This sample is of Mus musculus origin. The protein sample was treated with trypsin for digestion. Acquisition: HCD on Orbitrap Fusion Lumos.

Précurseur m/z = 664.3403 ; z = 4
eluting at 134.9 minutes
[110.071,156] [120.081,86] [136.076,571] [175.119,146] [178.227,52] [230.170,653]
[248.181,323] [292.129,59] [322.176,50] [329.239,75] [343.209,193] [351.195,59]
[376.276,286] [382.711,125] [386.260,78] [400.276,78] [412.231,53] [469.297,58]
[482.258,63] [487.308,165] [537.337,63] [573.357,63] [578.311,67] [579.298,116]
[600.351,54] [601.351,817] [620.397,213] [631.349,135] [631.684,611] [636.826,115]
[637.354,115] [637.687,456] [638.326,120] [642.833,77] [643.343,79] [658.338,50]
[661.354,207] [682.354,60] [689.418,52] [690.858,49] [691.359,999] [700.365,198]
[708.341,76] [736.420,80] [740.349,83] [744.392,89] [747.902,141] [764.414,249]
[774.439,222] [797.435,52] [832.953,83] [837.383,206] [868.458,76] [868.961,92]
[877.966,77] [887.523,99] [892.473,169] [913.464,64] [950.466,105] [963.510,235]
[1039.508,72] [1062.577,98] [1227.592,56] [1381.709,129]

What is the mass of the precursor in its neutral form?
Multiplying (m/z − 1.00728) by 4 gives a neutral mass of 2653.332 Da.

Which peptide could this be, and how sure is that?
(tmt)-VGTNYQAVIPEC(cam)K(tmt)PES(ph)PAR
Estimated probability: 99%

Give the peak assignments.
175.119 y1; 343.209 y3; 740.349 y10^2; 329.239 b1; 386.260 b2; 487.308 b3; 601.351 b4; 764.414 b5; 892.473 b6; 963.510 b7; 1062.577 b8; 412.231 y4-98; 638.326 y6-98; 578.311 y8-98^2; 642.833 y9-98^2; 1381.709 y10-98; 691.359 y10-98^2; 747.902 y11-98^2; 797.435 y12-98^2; 832.953 y13-98^2; 469.297 b3-18; 573.357 a4; 736.420 a5; 292.129 internal YQ; 744.392 internal PEC(cam)K(tmt); 136.076 imm(Y); 230.170 intact tag